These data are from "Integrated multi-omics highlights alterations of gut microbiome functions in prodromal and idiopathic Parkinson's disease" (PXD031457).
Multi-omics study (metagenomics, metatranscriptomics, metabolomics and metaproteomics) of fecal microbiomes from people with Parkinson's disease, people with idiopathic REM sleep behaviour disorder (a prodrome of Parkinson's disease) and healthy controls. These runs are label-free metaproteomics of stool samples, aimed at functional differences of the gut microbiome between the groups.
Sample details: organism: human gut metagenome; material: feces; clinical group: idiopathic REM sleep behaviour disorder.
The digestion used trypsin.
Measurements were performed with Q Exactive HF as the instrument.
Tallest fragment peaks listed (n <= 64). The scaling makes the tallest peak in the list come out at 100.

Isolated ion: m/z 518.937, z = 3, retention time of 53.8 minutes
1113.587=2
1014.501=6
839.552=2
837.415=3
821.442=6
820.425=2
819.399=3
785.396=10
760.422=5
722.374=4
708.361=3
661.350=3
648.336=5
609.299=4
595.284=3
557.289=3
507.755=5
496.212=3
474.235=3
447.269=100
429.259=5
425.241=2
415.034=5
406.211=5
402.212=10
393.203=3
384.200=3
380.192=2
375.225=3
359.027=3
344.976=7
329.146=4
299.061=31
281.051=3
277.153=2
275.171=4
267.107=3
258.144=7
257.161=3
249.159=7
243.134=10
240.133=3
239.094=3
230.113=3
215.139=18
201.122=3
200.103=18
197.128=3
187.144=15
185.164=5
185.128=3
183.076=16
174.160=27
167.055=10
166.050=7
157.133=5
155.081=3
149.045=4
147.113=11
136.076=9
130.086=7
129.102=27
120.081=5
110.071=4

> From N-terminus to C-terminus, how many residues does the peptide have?
The peptide has 13 residues.

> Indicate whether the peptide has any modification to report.
Nope.

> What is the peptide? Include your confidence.
AQELVTQHEIMQK
Confidence in the match: secure
Competing matches: none close

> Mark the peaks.
110.071 is immonium H, 129.102 is y1-H2O, 130.086 is y1-NH3, 147.113 is y1, 183.076 is b2-NH3, 200.103 is b2, 257.161 is y2-H2O, 258.144 is y2-NH3, 275.171 is y2, 329.146 is b3, 380.192 is int HEI, 384.200 is y6-H2O²⁺, 393.203 is y6²⁺, 406.211 is y3, 496.212 is int TQHE, 507.755 is y8²⁺, 557.289 is y9²⁺, 648.336 is y5, 785.396 is y6, 1014.501 is y8

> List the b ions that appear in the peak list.
b2 and b3.

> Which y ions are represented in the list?
y1, y2, y3, y5, y6, y8 and y9.

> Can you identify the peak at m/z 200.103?
The peak at m/z 200.103 is the ion b2, which here means the first 2 residues (AQ), charge 1+.